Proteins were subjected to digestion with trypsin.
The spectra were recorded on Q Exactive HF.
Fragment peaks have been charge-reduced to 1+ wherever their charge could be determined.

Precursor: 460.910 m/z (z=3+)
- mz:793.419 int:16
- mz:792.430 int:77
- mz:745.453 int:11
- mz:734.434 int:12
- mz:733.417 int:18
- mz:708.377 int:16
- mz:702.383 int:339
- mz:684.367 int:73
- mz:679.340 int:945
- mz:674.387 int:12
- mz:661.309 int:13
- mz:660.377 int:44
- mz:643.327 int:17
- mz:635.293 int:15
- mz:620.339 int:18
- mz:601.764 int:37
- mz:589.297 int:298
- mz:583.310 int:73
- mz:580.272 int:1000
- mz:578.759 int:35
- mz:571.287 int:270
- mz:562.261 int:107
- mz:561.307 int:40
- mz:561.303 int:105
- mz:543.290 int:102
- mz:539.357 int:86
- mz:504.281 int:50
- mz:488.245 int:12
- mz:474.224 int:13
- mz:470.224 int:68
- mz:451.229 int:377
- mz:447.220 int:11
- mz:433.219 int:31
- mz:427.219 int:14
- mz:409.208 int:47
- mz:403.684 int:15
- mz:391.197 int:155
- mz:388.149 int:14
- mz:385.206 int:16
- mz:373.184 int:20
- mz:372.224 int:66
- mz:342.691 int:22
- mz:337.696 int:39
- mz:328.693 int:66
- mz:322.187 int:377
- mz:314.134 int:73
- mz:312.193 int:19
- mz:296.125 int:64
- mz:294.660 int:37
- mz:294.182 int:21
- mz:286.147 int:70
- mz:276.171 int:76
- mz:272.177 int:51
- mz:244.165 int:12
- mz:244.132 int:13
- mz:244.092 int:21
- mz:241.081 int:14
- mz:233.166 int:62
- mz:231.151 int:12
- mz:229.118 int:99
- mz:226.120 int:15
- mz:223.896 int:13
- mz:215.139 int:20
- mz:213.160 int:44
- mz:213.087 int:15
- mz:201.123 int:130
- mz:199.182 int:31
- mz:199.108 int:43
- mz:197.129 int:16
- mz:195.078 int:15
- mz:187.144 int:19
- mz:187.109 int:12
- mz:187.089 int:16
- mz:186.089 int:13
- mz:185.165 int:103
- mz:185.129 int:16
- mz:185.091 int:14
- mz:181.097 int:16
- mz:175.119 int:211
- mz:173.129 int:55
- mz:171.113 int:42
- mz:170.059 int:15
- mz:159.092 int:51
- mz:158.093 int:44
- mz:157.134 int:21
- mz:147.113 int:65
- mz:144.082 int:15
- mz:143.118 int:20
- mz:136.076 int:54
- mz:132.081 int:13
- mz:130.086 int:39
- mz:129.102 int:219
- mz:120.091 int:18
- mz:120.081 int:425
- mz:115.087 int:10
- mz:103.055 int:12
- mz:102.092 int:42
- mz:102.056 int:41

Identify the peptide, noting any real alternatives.
FKDPTIVEEFR [99%]

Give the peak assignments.
y1+ 175.119, y2+ 322.187, y3+ 451.229, y3++ 226.120, y4+ 580.272, y5+ 679.340, y6+ 792.430, b2+ 276.171, b3+ 391.197, b4+ 488.245, b5+ 589.297, b6+ 702.383, y1-NH3+ 158.093, y3-H2O+ 433.219, y4-H2O+ 562.261, b3-H2O+ 373.184, b5-H2O+ 571.287, b5-H2O++ 286.147, b6-H2O+ 684.367, b6-H2O++ 342.691, a5+ 561.303, a6+ 674.387, PT-CO internal 171.113, PT-H2O internal 181.097, DP-CO internal 185.091, IV-CO internal 185.165, TI-CO internal 187.144, TI-H2O internal 197.129, PT internal 199.108, VE-CO internal 201.123, DP internal 213.087, IV internal 213.160, TI internal 215.139, VE internal 229.118, PTI-H2O internal 294.182, DPT-H2O internal 296.125, PTI internal 312.193, DPT internal 314.134, DPTI internal 427.219, imm(E) 102.056, imm(F) 120.081

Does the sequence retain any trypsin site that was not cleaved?
The enzyme failed to cut after K2, giving a count of 1.

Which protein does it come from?
Nuclear pore complex protein NUP50A (NUP50A, Q9C829), residues 395 to 405; it is shared, with other genes numbering 2.

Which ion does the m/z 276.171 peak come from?
At m/z 276.171 the ion is b2+, which denotes the first 2 residues (FK), charge 1+.

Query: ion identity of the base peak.
Identity of m/z 580.272: y4+ - the last 4 residues (EEFR), charge 1+.